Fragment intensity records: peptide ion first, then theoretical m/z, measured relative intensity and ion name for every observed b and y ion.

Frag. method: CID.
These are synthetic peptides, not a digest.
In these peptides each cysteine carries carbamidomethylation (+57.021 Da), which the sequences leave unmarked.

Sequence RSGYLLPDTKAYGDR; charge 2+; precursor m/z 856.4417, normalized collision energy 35
464.2252[3] (b4);510.2307[3] (y4);
577.3093[4] (b5);581.2678[5] (y5);
601.8300[2] (b11²⁺);690.3933[22] (b6);
709.3628[3] (y6);734.8752[1] (y13²⁺);
769.3859[4] (b14²⁺);778.3912[6] (y14²⁺);
787.4461[2] (b7);810.4105[91] (y7);
902.4730[100] (b8);925.4374[2] (y8);
1003.5208[3] (b9);1022.4902[17] (y9);
1131.6157[6] (b10);1135.5742[6] (y10);
1202.6528[2] (b11);1248.6583[2] (y11);
1365.7162[1] (b12);1468.7430[3] (y13);
1537.7645[31] (b14);1555.7751[6] (y14)

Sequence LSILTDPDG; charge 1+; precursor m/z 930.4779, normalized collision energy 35
288.1190[6] (y3);314.2074[5] (b3);
403.1460[7] (y4);427.2915[8] (b4);
504.1936[11] (y5);528.3392[5] (b5);
617.2777[15] (y6);643.3661[100] (b6);
730.3618[17] (y7);740.4189[3] (b7);
817.3938[4] (y8);855.4458[14] (b8)

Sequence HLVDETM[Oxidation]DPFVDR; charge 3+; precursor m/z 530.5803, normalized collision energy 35
175.1190[14] (y1);233.1264[5] (b4²⁺);
251.1503[3] (b2);268.6450[4] (y4²⁺);
290.1459[15] (y2);317.1714[75] (y5²⁺);
348.1716[6] (b6²⁺);350.2187[8] (b3);
374.6848[37] (y6²⁺);389.2143[15] (y3);
421.6893[18] (b7²⁺);448.2025[43] (y7²⁺);
465.2456[9] (b4);479.2028[71] (b8²⁺);
498.7264[14] (y8²⁺);536.2827[8] (y4);
563.2477[3] (y9²⁺);594.2882[18] (b5);
601.2634[15] (b10²⁺);620.7612[5] (y10²⁺);
633.3355[100] (y5);650.7975[20] (b11²⁺);
670.2953[2] (y11²⁺);695.3359[33] (b6);
708.3110[6] (b12²⁺);726.8374[2] (y12²⁺);
748.3624[69] (y6);842.3713[14] (b7);
895.3978[11] (y7);957.3982[24] (b8)

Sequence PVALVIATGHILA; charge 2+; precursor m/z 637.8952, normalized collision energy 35
197.1284[3] (b2);203.1390[2] (y2);
268.1656[8] (b3);381.2496[12] (b4);
453.2820[4] (y4);480.3181[50] (b5);
510.3035[10] (y5);536.8293[100] (b11²⁺);
593.4021[70] (b6);611.3511[16] (y6);
664.4392[13] (b7);682.3882[19] (y7);
765.4869[9] (b8);795.4723[30] (y8);
822.5084[1] (b9);894.5407[16] (y9);
959.5673[11] (b10);1007.6248[4] (y10);
1072.6514[40] (b11);1078.6619[11] (y11)

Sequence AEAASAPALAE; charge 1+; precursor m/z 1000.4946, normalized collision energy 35
500.2715[100] (y5);501.2303[13] (b6);
571.3086[15] (y6);658.3406[8] (y7);
669.3203[5] (b8);729.3777[5] (y8);
782.4043[43] (b9);800.4149[7] (y9);
853.4414[40] (b10)

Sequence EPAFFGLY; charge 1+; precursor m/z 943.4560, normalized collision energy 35
352.1867[4] (y3);445.2082[4] (b4);
499.2551[9] (y4);592.2766[13] (b5);
646.3235[9] (y5);649.2980[9] (b6);
717.3607[5] (y6);762.3821[100] (b7)